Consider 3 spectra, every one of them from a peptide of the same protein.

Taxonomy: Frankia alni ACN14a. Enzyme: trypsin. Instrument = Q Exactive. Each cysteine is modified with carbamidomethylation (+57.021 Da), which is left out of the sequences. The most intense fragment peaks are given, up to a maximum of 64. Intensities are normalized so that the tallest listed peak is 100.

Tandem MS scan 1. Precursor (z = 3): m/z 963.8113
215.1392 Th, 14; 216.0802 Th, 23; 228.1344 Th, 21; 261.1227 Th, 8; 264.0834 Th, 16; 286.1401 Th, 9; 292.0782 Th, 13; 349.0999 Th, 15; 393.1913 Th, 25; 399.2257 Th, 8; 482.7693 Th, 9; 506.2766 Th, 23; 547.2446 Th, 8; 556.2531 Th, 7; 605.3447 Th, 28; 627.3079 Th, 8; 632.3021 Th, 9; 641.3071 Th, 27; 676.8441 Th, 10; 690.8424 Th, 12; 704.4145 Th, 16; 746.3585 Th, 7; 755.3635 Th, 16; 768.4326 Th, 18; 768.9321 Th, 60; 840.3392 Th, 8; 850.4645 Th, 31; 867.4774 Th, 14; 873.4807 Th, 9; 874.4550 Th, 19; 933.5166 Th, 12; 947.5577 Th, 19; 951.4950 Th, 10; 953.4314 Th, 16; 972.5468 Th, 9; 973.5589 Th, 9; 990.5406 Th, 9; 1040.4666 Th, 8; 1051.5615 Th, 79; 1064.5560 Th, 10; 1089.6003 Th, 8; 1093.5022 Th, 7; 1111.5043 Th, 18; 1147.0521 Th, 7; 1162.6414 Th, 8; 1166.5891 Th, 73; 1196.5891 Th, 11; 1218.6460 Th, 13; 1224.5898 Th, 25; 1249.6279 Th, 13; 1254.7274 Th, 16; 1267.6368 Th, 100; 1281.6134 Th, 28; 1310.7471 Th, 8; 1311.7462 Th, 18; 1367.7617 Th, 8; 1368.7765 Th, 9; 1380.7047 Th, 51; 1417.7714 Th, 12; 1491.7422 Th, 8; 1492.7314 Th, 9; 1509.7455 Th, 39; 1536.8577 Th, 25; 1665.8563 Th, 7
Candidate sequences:
* CMGPLGSHISALGVEITDSPYVVISMR - near certain, 99%
Peak annotations:
m/z 215.1392: int(IT)
m/z 261.1227: int(PY)
m/z 264.0834: a2
m/z 286.1401: int(GVE)
m/z 292.0782: b2
m/z 349.0999: b3
m/z 393.1913: y3
m/z 399.2257: int(LGVE)
m/z 482.7693: y8^2+
m/z 506.2766: y4
m/z 547.2446: b11-18^2+
m/z 556.2531: b11^2+
m/z 605.3447: y5
m/z 632.3021: b13-18^2+
m/z 641.3071: b13^2+
m/z 690.8424: b14^2+
m/z 704.4145: y6
m/z 746.3585: b15-18^2+
m/z 755.3635: b15^2+
m/z 867.4774: y7
m/z 953.4314: b9
m/z 1040.4666: b10
m/z 1051.5615: y9
m/z 1111.5043: b11
m/z 1166.5891: y10
m/z 1196.5891: a12
m/z 1224.5898: b12
m/z 1249.6279: y11-18
m/z 1267.6368: y11
m/z 1281.6134: b13
m/z 1491.7422: y13-18
m/z 1492.7314: y13-17
m/z 1665.8563: y15

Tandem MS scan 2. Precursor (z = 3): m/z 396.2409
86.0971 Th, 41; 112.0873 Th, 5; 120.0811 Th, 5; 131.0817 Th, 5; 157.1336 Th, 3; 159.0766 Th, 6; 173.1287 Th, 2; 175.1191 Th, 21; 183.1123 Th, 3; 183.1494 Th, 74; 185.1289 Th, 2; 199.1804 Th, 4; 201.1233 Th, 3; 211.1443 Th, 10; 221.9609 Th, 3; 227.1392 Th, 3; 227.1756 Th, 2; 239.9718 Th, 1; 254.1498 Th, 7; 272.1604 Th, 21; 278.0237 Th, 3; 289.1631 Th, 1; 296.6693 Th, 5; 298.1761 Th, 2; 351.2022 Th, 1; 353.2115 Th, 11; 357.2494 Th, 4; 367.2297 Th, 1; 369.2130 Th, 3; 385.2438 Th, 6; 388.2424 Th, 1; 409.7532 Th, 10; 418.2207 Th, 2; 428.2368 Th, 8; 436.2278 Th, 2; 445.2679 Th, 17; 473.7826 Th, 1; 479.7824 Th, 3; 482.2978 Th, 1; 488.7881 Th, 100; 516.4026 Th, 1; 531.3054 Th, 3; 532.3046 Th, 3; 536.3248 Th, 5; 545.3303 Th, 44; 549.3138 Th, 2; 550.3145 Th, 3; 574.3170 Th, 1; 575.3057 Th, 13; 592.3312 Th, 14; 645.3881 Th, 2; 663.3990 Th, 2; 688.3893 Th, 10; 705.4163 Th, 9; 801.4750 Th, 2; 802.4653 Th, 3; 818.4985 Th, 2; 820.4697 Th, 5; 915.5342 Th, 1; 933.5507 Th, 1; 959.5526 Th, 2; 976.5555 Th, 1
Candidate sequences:
* PISAILFGGRR - near certain, 99%
Peak annotations:
m/z 86.0971: immonium L/I
m/z 112.0873: immonium R-17
m/z 120.0811: immonium F
m/z 131.0817: int(SA-28)
m/z 157.1336: int(AI-28)
m/z 159.0766: int(SA)
m/z 173.1287: int(IS-28)
m/z 175.1191: y1
m/z 183.1123: int(IS-18)
m/z 183.1494: a2
m/z 185.1289: int(AI)
m/z 199.1804: int(IL-28)
m/z 201.1233: int(IS)
m/z 211.1443: b2
m/z 227.1756: int(IL)
m/z 254.1498: int(ISA-18)
m/z 272.1604: int(ISA)
m/z 296.6693: y5^2+
m/z 298.1761: b3
m/z 351.2022: b4-18
m/z 353.2115: y6^2+
m/z 369.2130: b4
m/z 385.2438: int(ISAI)
m/z 388.2424: y3
m/z 409.7532: y7^2+
m/z 418.2207: int(FGGR)
m/z 428.2368: y4-17
m/z 445.2679: y4
m/z 479.7824: y9-18^2+
m/z 482.2978: b5
m/z 488.7881: y9^2+
m/z 536.3248: y10-18^2+
m/z 545.3303: y10^2+
m/z 575.3057: y5-17
m/z 592.3312: y5
m/z 688.3893: y6-17
m/z 705.4163: y6
m/z 801.4750: y7-17
m/z 818.4985: y7

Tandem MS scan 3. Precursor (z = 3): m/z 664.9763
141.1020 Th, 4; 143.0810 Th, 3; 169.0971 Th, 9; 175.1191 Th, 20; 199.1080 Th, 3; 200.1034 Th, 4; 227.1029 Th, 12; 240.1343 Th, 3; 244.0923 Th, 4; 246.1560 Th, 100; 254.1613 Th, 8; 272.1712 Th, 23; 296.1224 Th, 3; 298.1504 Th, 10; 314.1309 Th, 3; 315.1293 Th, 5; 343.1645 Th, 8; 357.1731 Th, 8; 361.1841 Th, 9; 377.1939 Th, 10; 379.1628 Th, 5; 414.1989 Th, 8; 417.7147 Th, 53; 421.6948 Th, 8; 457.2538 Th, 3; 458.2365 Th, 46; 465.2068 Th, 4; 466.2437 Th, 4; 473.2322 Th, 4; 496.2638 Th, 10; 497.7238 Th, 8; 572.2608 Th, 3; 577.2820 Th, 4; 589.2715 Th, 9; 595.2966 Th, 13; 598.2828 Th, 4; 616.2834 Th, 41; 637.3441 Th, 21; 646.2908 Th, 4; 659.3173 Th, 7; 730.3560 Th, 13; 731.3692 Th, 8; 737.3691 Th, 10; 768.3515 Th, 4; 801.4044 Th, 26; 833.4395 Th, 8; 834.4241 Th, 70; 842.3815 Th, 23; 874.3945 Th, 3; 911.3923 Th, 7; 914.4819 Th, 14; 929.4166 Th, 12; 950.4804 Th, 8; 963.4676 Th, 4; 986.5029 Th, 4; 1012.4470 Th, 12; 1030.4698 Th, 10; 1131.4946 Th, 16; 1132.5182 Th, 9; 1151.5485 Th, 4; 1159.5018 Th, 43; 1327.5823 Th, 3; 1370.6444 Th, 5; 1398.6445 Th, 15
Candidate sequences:
* GRDWTPESTEPAAHPN(deam)AR - near certain, 99%
Peak annotations:
m/z 141.1020: int(PA-28)
m/z 143.0810: int(AA)
m/z 169.0971: int(PA)
m/z 175.1191: y1
m/z 199.1080: int(TP)
m/z 227.1029: int(PE)
m/z 240.1343: int(PAA)
m/z 246.1560: y2
m/z 298.1504: y5^2+
m/z 357.1731: b6^2+
m/z 361.1841: y3
m/z 377.1939: int(PAAH)
m/z 417.7147: y8^2+
m/z 421.6948: b7^2+
m/z 458.2365: y4
m/z 465.2068: b8^2+
m/z 473.2322: y9-18^2+
m/z 589.2715: int(PAAHPN(deam))
m/z 595.2966: y5
m/z 598.2828: b5-18
m/z 616.2834: b5
m/z 737.3691: y7
m/z 768.3515: b14^2+
m/z 834.4241: y8
m/z 842.3815: b7
m/z 874.3945: b16^2+
m/z 911.3923: b8-18
m/z 929.4166: b8
m/z 963.4676: y9
m/z 1012.4470: b9-18
m/z 1030.4698: b9
m/z 1151.5485: y11
m/z 1159.5018: b10
m/z 1327.5823: b12
m/z 1370.6444: a13
m/z 1398.6445: b13

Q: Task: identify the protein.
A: Phosphoenolpyruvate carboxykinase [GTP] (pckG, Q0RCJ7).

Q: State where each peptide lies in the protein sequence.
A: CMGPLGSHISALGVEITDSPYVVISMR (132-158), GRDWTPESTEPAAHPNAR (372-389), PISAILFGGRR (411-421).

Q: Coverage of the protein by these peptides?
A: Coverage: 56 of 607 residues, 9%.